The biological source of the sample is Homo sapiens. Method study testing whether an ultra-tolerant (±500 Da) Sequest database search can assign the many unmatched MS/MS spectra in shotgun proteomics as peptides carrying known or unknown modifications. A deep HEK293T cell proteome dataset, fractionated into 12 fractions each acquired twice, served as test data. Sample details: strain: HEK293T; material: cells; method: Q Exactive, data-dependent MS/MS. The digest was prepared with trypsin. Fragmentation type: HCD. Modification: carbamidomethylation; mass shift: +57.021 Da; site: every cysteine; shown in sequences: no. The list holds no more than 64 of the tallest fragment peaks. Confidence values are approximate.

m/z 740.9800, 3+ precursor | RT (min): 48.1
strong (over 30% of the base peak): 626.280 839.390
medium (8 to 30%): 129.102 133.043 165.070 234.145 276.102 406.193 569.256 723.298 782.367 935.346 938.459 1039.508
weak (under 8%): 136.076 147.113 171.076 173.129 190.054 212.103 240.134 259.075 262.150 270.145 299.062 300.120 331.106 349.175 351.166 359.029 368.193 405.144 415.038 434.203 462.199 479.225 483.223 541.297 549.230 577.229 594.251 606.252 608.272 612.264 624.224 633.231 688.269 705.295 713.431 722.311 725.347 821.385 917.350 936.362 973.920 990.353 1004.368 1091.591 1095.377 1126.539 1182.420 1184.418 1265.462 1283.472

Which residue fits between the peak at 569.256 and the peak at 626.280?
Observed 57.024, residue mass 57.021, matched to glycine (G).

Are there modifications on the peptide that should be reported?
Yes, specifically oxidation on M1.

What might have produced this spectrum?
M[+15.9949]QEDRDGSCSTVGGVGYGDSK
Posterior probability: 0.99

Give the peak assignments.
y1-H2O 129.102; immonium C(cam) 133.043; immonium Y 136.076; y1 147.113; b2-CH4SO 212.103; y2 234.145; b2-NH3 259.075; b2 276.102; y3 349.175; b3 405.144; y4 406.193; y5 569.256; y6-H2O 608.272; y6 626.280; b11-H2O(2+) 633.231; y7 725.347; y8 782.367; y9-H2O 821.385; y9 839.390; b8-H2O 917.350; b8 935.346; y10 938.459; y11 1039.508; b9 1095.377; y12 1126.539; b10 1182.420; b11-H2O 1265.462; b11 1283.472

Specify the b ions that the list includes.
b2, b3, b8, b9, b10 and b11.

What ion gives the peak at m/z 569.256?
The peak at m/z 569.256 is assigned to y5, which represents the last 5 residues (YGDSK), charge 1+.